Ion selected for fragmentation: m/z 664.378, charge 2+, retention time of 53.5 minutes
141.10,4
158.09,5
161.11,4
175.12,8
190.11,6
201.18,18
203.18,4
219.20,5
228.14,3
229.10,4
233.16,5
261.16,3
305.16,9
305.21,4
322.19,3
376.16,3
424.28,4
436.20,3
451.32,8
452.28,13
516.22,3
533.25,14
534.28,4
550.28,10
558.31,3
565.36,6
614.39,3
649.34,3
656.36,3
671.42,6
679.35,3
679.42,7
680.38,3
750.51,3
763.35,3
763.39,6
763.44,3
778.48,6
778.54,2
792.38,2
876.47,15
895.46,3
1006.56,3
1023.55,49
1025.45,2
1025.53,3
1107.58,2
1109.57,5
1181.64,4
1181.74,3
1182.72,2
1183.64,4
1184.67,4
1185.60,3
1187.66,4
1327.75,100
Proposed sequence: (+304.21)-FLNVPMFR (99%)
Formula: C56[13C]7H98N15[15N]O13S
Explained intensity: 52%
Source protein: Exportin-1 (XPO1, O14980)
Position in protein: 254-261
Marked peaks: y1-NH3 at 158.09, y1 at 175.12, y2-NH3 at 305.16, y2 at 322.19, a1 at 424.28, y3-NH3 at 436.20, b1 at 452.28, y4-NH3 at 533.25, y4 at 550.28, b2 at 565.36, y5 at 649.34, b3 at 679.42, y6 at 763.39, b4 at 778.48, y7 at 876.47, b6 at 1006.56, parent at 1327.75

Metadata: The material is from Homo sapiens. Sample conditions: strain: Calu-3; material: cells. Digestion of the proteins employed trypsin. Note that the instrument was TripleTOF 5600.